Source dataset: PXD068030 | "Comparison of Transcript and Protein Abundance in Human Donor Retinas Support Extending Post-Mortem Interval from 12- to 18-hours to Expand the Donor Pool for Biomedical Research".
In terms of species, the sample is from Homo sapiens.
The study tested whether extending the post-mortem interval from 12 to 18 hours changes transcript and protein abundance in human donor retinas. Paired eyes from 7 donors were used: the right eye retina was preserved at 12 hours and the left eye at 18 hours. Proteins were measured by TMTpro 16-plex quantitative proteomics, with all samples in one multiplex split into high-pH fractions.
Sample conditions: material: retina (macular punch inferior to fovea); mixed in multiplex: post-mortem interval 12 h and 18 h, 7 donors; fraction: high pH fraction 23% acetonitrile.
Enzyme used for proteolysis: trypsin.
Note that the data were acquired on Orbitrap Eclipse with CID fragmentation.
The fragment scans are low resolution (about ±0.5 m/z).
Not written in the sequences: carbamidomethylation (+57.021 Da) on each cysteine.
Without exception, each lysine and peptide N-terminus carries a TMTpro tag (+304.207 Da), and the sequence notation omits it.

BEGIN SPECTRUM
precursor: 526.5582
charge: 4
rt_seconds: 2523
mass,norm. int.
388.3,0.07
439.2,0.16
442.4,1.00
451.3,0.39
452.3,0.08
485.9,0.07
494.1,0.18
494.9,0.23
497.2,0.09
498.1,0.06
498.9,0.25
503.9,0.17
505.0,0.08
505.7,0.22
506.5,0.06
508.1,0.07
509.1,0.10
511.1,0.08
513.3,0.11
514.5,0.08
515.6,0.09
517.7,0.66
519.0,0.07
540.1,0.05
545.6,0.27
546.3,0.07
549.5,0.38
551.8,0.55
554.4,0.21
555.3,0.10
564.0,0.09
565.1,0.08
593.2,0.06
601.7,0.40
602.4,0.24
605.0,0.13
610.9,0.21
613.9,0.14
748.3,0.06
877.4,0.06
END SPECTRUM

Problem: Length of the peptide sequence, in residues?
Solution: 10 residues in total.

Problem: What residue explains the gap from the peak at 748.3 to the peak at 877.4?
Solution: The two peaks differ by 129.1; this matches glutamate (E), residue mass 129.0.

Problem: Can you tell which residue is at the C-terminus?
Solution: Residue: lysine (K).

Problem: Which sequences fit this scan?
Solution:
1. VDDNEETIKK: 0.99

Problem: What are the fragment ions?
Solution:
ion	m/z
y1	451.3
y2^2+	442.4
y3^2+	498.9
y4^2+	549.5
y5^2+	613.9
b4	748.3
b5	877.4
b5^2+	439.2
b6^2+	503.9
b7^2+	554.4
b8^2+	610.9
y5-H2O^2+	605.0
b6-H2O^2+	494.9
b8-H2O^2+	601.7
y1 M+1	452.3

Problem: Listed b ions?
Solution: b4, b5, b6, b7 and b8.